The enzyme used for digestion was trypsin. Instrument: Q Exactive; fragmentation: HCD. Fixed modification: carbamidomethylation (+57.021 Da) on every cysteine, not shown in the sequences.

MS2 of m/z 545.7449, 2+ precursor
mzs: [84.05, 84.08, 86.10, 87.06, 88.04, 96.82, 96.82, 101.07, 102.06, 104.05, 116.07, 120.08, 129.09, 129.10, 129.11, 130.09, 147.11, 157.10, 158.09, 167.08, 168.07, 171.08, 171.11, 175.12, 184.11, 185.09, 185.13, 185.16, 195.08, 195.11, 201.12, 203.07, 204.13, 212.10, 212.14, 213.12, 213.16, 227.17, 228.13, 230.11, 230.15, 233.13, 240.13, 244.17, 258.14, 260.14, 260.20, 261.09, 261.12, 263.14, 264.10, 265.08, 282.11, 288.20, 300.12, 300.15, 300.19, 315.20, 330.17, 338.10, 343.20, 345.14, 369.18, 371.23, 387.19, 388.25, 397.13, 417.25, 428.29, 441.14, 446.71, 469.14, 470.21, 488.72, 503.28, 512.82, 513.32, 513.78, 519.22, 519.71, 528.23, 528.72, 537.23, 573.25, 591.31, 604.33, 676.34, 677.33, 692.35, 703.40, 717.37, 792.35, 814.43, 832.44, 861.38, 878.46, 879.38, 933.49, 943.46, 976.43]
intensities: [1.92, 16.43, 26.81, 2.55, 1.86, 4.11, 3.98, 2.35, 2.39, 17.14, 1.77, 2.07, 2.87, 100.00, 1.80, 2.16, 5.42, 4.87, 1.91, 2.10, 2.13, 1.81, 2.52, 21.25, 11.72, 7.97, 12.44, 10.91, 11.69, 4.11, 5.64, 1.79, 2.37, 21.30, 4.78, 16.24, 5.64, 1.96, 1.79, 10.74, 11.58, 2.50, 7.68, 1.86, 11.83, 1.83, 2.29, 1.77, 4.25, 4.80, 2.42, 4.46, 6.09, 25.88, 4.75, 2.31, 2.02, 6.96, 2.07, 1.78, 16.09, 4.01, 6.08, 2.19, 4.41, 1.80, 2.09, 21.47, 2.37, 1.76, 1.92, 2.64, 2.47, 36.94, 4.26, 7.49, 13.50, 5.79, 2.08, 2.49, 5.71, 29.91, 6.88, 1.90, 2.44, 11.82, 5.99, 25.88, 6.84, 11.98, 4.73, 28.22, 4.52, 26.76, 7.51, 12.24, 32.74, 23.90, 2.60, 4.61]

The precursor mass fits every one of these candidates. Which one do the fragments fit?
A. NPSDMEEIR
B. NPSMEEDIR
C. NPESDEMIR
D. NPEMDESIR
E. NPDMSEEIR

Choice A (NPSDMEEIR). How many b and y ions match? 9 for A, 7 for B, 6 for C, 6 for D and 7 for E.

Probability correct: 0.99
Identified fragments:
- imm(E-H2O), 84.05
- imm(L/I), 86.10
- a1, 87.06
- imm(D), 88.04
- imm(E), 102.06
- imm(M), 104.05
- y1-NH3, 158.09
- y1, 175.12
- a2, 184.11
- b2-NH3, 195.08
- b2, 212.10
- b3-NH3, 282.11
- y2, 288.20
- int PSD, 300.12
- y5-H2O^2, 330.17
- b4-NH3, 397.13
- y3, 417.25
- y8^2, 488.72
- precursor-NH3^2, 537.23
- y5, 677.33
- y6, 792.35
- y7-H2O, 861.38
- y7, 879.38
- y8, 976.43